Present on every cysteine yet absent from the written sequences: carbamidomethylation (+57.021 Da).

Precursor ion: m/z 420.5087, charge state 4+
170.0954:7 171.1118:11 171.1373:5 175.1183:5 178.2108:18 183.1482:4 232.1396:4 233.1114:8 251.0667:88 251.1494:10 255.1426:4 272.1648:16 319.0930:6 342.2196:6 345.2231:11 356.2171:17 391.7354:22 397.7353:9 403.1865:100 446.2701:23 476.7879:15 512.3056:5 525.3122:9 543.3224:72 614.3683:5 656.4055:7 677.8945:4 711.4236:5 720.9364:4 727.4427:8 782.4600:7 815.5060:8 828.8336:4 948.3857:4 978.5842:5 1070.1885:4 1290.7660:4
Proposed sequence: LGAPLHILHALPTLGR
Estimated confidence: 99%
PTMs: none | Molecular formula: C78H131N23O18 | Theoretical neutral mass: 1678.0042 Da | Precursor error: +0.9 ppm | Backbone bonds with an ion: 10 of 15 | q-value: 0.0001 | Species: Mycolicibacterium smegmatis | Order not shown by the fragments: L1-G2, A3-L5, H6-L8
Peak labels:
170.0954 7 ?
171.1118 11 b2
171.1373 5 ?
175.1183 5 y1
178.2108 18 ?
183.1482 4 ?
232.1396 4 y2
233.1114 8 ?
251.0667 88 ?
251.1494 10 ?
255.1426 4 ?
272.1648 16 y5^2
319.0930 6 ?
342.2196 6 ?
345.2231 11 y3
356.2171 17 ?
391.7354 22 ?
397.7353 9 ?
403.1865 100 ?
446.2701 23 y4
476.7879 15 b9^2
512.3056 5 b10^2
525.3122 9 y5-18
543.3224 72 y5
614.3683 5 y11^2
656.4055 7 y6
677.8945 4 ?
711.4236 5 internal PLHILH
720.9364 4 ?
727.4427 8 y7
782.4600 7 ?
815.5060 8 b8
828.8336 4 ?
948.3857 4 ?
978.5842 5 ?
1070.1885 4 ?
1290.7660 4 ?

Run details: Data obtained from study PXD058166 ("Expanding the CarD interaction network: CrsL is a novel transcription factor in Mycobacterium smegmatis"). Species sampled: Mycolicibacterium smegmatis. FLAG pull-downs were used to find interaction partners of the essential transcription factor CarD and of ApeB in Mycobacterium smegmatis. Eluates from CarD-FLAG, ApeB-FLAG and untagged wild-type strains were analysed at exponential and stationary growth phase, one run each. Conditions of this sample: material: cells; genotype: ApeB-FLAG; treatment: anhydrotetracycline induction; dose: 10 ng/mL anhydrotetracycline; time: stationary phase (24 h); medium: Middlebrook 7H9 with 0.2% glycerol and 0.05% Tween 80; extract: anti-FLAG immunoprecipitation eluate. Peptides were produced with trypsin as the protease. Mass spectrometer: Orbitrap Fusion Lumos. Fragmentation method: HCD.